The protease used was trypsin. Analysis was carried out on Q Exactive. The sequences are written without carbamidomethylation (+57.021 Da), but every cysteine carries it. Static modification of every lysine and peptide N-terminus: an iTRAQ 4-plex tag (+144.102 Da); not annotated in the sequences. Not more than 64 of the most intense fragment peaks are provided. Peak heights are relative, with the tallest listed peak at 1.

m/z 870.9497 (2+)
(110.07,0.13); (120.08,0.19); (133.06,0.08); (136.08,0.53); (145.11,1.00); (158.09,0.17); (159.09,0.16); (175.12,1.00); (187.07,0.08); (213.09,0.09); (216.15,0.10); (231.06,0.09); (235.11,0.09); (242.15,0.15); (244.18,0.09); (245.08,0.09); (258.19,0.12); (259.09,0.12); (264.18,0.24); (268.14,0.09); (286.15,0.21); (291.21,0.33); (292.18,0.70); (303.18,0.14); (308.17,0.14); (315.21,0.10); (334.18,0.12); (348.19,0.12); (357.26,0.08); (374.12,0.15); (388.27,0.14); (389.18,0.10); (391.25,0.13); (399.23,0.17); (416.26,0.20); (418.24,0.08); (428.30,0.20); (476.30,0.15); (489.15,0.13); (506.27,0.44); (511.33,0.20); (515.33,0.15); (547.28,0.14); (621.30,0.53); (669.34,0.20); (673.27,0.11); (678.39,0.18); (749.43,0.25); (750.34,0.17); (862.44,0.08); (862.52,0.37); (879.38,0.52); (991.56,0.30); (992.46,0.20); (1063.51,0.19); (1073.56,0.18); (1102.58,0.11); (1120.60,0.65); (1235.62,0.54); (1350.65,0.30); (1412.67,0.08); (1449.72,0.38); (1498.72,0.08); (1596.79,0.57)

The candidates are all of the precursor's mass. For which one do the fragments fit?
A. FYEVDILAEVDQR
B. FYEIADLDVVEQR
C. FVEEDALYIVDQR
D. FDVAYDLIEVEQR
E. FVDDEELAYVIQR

Option: E; peptide: FVDDEELAYVIQR.

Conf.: confident, 99%
Marked peaks:
| m/z | ion |
|---|---|
| 120.08 | imm F |
| 136.08 | imm Y |
| 145.11 | whole tag |
| 158.09 | y1-NH3 |
| 175.12 | y1 |
| 231.06 | int DD |
| 235.11 | int AY |
| 242.15 | int IQ |
| 245.08 | int DE |
| 259.09 | int EE |
| 264.18 | a1 |
| 286.15 | y2-NH3 |
| 292.18 | b1 |
| 303.18 | y2 |
| 334.18 | int AYV |
| 348.19 | int LAY |
| 374.12 | int DEE |
| 391.25 | b2 |
| 399.23 | y3-NH3 |
| 416.26 | y3 |
| 489.15 | int DDEE |
| 506.27 | b3 |
| 515.33 | y4 |
| 621.30 | b4 |
| 678.39 | y5 |
| 749.43 | y6 |
| 750.34 | b5 |
| 862.44 | parent-NH3(2+) |
| 862.52 | y7 |
| 879.38 | b6 |
| 991.56 | y8 |
| 992.46 | b7 |
| 1063.51 | b8 |
| 1102.58 | y9-H2O |
| 1120.60 | y9 |
| 1235.62 | y10 |
| 1350.65 | y11 |
| 1449.72 | y12 |